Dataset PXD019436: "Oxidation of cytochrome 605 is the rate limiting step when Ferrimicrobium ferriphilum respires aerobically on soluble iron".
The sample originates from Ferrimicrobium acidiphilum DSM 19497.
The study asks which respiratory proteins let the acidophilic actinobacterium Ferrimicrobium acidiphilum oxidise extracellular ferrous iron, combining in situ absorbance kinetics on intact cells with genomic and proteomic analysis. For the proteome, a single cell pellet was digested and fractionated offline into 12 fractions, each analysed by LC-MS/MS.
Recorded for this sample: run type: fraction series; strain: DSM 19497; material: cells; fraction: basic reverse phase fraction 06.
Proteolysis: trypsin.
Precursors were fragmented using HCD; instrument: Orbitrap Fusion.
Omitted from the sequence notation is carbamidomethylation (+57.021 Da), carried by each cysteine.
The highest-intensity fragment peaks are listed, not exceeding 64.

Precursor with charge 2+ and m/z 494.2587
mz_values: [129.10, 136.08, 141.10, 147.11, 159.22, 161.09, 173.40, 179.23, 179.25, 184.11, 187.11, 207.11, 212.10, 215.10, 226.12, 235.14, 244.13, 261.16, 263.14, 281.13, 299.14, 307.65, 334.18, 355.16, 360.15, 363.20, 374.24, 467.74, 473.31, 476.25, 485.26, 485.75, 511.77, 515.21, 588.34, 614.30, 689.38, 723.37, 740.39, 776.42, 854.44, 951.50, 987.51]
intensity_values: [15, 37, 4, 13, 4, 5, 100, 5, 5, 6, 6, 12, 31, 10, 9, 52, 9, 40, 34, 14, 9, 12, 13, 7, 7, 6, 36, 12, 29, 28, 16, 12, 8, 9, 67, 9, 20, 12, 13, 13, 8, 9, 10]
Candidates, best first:
1) PNSTDVINK | 0.99
Modifications: none; Formula: C41H70N12O16; Monoisotopic mass: 986.5033 Da; Precursor error: -0.4 ppm; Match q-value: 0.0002; Observed mass: 986.503 Da; Residues whose order the peaks leave open: P1-N2
Ion assignments:
129.10  y1-18
147.11  y1
184.11  a2
187.11  internal-DV-28
212.10  b2
215.10  internal-DV
244.13  y2-17
261.16  y2
281.13  b3-18
299.14  b3
374.24  y3
473.31  y4
485.26  precursor-18^2
485.75  precursor-17^2
515.21  b5
588.34  y5
689.38  y6
776.42  y7
987.51  precursor